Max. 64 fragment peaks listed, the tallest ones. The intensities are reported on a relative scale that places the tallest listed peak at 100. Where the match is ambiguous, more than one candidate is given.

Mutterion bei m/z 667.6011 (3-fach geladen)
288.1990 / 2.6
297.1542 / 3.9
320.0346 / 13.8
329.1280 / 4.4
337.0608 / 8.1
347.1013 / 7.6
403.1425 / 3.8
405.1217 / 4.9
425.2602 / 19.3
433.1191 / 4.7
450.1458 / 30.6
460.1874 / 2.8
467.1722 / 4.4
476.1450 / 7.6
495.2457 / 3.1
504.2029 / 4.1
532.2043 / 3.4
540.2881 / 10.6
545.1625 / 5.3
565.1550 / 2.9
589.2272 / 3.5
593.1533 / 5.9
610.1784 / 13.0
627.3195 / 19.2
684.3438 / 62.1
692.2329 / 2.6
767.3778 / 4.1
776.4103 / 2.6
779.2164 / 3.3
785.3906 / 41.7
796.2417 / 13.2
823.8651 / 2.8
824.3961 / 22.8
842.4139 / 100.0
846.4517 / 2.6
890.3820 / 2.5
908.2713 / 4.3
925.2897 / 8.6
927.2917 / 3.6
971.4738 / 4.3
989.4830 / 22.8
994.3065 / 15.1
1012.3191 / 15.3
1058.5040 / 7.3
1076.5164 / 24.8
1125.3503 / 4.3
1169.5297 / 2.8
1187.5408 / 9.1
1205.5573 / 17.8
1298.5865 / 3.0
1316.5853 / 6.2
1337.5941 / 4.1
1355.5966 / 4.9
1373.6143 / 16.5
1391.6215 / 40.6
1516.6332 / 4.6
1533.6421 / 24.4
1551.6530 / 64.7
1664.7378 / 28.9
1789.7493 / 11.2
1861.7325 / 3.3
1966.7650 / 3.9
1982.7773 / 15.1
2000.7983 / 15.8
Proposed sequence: C[+119.0041]NLC[+57.0215]GEESFGTGSDHLR (prob. 0.85)
PTMs: cysteinylation on C1 and carbamidomethylation on C4
Molecular formula: C78H121N25O31S3
Calculated monoisotopic mass: 1999.7822 Da
Error: -0.4 ppm
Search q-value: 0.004
From protein: Phosphoglucomutase-like protein 5 (PGM5, Q15124)
Residues: 376-392
Precursor neutral mass: 1999.781 Da
Order taken from the database: C1-N2, G5-E6, L16-R17
Peak identities: y(2) at 288.1990; y(3) at 425.2602; y(4) at 540.2881; y(5) at 627.3195; y(6) at 684.3438; y(7) at 785.3906; y(8) at 842.4139; y(9) at 989.4830; y(9)++ at 495.2457; y(10) at 1076.5164; y(11) at 1205.5573; y(13) at 1391.6215; y(14) at 1551.6530; y(15) at 1664.7378; b(2) at 337.0608; b(3) at 450.1458; b(4) at 610.1784; b(6) at 796.2417; b(7) at 925.2897; b(8) at 1012.3191; y(7)-H2O at 767.3778; y(8)-H2O at 824.3961; y(9)-H2O at 971.4738; y(10)-H2O at 1058.5040; y(11)-H2O at 1187.5408; y(12)-H2O at 1316.5853; y(13)-H2O at 1373.6143; y(14)-H2O at 1533.6421; y(15)-H2O++ at 823.8651; b(2)-NH3 at 320.0346; b(3)-NH3 at 433.1191; b(4)-NH3 at 593.1533; b(6)-NH3 at 779.2164; b(7)-NH3 at 908.2713; b(8)-H2O at 994.3065; precursor at 2000.7983; C[+57.0215]GE internal at 347.1013; LC[+57.0215]GE internal at 460.1874; C[+57.0215]GEE internal at 476.1450

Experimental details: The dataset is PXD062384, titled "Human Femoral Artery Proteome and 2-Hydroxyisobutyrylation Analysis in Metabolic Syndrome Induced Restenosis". The sample material stems from Homo sapiens. Enzyme: trypsin. Measured on timsTOF Pro. Charge deconvolution was applied to those fragments whose charge was readable.